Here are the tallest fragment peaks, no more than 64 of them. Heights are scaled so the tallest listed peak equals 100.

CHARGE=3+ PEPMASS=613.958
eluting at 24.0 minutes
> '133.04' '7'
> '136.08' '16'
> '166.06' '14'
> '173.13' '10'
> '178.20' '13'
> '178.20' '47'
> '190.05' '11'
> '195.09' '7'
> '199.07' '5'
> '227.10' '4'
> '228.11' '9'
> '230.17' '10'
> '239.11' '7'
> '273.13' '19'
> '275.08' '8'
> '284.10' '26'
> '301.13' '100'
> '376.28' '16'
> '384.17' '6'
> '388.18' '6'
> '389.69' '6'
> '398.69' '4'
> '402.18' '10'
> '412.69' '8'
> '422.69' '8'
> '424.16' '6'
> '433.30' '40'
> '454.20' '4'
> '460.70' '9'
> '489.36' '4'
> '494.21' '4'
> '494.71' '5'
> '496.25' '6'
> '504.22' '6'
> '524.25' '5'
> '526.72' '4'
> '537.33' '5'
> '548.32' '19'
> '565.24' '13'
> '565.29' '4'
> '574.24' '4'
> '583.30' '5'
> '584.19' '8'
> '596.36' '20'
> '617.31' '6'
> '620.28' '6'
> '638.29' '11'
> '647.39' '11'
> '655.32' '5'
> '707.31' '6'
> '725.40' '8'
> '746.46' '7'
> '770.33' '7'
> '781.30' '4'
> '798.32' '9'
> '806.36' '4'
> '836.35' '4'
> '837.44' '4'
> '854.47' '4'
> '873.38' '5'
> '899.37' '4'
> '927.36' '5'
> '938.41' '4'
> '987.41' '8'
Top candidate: [+229.1629]-HESC[+57.0215]EDQEYGK[+229.1629], confident, 99%
Mods: a TMT 6/10/11-plex tag on the N-terminus, carbamidomethylation on C4 and a TMT 6/10/11-plex tag on K11
Backbone bonds with an ion: 6 of 10
Source protein: MKIAA3006 protein (Zfp871, Q80T67)
Species: Mus musculus
Precursor neutral mass: 1838.852 Da
Peak annotations: 433.30 [y2], 596.36 [y3], 136.08 [imm. Y], 376.28 [y1], 230.17 [cleaved tag], 987.41 [b6], 725.40 [y4], 133.04 [imm. C(cam)], 620.28 [y8-H2O²⁺], 494.71 [b6²⁺ isotope], 583.30 [b3], 494.21 [b6²⁺], 565.29 [b3-H2O]

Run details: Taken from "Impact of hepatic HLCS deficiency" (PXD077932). The sample was prepared from Mus musculus. Protease for the digest: trypsin. How were the spectra acquired? On Orbitrap Fusion Lumos, using HCD.